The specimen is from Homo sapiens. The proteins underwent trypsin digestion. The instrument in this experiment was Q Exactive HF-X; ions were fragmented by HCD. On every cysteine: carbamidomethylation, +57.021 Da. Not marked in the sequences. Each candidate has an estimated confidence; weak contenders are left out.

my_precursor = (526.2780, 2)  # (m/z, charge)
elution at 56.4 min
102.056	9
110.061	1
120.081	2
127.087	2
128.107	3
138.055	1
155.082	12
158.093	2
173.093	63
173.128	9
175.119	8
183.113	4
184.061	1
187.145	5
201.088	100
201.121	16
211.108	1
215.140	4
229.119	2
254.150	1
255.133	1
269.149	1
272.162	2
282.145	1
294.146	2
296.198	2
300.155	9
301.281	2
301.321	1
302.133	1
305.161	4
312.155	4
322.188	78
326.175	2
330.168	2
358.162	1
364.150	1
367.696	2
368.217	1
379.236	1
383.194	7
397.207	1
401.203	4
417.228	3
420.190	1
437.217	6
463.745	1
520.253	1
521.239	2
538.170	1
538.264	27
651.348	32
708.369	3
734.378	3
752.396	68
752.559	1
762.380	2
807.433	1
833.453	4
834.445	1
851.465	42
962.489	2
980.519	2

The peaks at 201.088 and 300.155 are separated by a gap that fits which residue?
The peaks are 99.067 apart, matching valine (V) with residue mass 99.068.

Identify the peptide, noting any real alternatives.
- AEVTLTDFR | almost certain, 99%

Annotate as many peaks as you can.
* 175.119 = y1
* 322.188 = y2
* 437.217 = y3
* 538.264 = y4
* 651.348 = y5
* 326.175 = y5++
* 752.396 = y6
* 851.465 = y7
* 201.088 = b2
* 300.155 = b3
* 401.203 = b4
* 158.093 = y1-NH3
* 305.161 = y2-NH3
* 420.190 = y3-NH3
* 520.253 = y4-H2O
* 521.239 = y4-NH3
* 367.696 = y6-H2O++
* 833.453 = y7-H2O
* 834.445 = y7-NH3
* 417.228 = y7-H2O++
* 962.489 = y8-H2O
* 282.145 = b3-H2O
* 383.194 = b4-H2O
* 173.093 = a2
* 272.162 = a3
* 187.145 = TL-CO internal
* 211.108 = EV-H2O internal
* 215.140 = TL internal
* 229.119 = EV internal
* 312.155 = EVT-H2O internal
* 330.168 = EVT internal
* 364.150 = TDF internal
* 102.056 = imm(E)
* 120.081 = imm(F)

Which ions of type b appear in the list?
b2, b3 and b4.

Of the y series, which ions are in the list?
y1, y2, y3, y4, y5, y6 and y7.

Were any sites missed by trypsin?
The peptide contains none.

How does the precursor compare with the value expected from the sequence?
We calculate m/z 526.2746, so the error is +6.5 ppm.